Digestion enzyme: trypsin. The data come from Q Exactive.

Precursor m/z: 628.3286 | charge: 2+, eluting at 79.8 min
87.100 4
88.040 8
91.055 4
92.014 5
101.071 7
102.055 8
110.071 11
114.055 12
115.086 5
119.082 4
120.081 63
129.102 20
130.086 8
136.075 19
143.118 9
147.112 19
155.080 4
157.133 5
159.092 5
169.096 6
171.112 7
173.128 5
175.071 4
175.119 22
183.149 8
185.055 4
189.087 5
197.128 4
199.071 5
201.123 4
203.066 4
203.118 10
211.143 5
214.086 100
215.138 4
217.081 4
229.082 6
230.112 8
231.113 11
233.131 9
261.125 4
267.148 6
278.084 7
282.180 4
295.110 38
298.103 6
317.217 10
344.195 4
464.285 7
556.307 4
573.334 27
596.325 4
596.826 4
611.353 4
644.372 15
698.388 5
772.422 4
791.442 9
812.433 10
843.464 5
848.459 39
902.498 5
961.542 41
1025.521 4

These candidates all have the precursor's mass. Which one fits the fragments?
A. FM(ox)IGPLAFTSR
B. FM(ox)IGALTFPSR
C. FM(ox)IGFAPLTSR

C. Matched ions (b and y): 5 for A, 5 for B and 7 for C.

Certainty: 99%
Peak identities: 120.081 is immonium F, 175.119 is y1, 231.113 is b2-64, 282.180 is internal APL, 295.110 is b2, 344.195 is b3-64, 556.307 is y5-17, 573.334 is y5, 596.325 is prec-64^2, 596.826 is prec-64^2+i, 644.372 is y6, 791.442 is y7, 848.459 is y8, 961.542 is y9